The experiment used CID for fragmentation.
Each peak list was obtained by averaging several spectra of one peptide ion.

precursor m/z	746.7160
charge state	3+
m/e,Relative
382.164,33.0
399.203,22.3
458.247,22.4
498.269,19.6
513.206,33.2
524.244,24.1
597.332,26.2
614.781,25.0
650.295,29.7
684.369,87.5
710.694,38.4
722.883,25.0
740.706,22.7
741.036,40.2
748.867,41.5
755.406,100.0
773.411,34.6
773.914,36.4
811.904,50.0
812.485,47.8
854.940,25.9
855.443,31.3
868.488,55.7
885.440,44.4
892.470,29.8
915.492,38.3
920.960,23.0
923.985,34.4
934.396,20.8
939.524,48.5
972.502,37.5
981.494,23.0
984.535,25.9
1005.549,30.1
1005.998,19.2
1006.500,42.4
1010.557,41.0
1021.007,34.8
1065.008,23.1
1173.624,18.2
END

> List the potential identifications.
QVGNMYTASLYAALASVVHSR
Estimated probability: 99%

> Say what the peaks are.
y7	755.406
y6	684.369
y8	868.488
y9	939.524
y19(2+) 13C	1006.500
y10	1010.557
parent-17(3+)	741.036
y15(2+) 13C	773.914
y15(2+)	773.411
b5-17	513.206
b4-17	382.164
y16(2+) 13C	855.443
y5	597.332
y16(2+)	854.940
y14(2+)	722.883
parent-18(3+)	740.706
b9-18	934.396
y4	498.269
y19(2+)	1005.998
y11	1173.624

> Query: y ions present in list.
y4, y5, y6, y7, y8, y9, y10, y11, y14, y15, y16 and y19.

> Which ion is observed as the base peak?
It is y7 at m/z 755.406: the last 7 residues (ASVVHSR), charge 1+.

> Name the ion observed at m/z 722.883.
The ion at m/z 722.883 is y14(2+), corresponding to the last 14 residues (ASLYAALASVVHSR), charge 2+.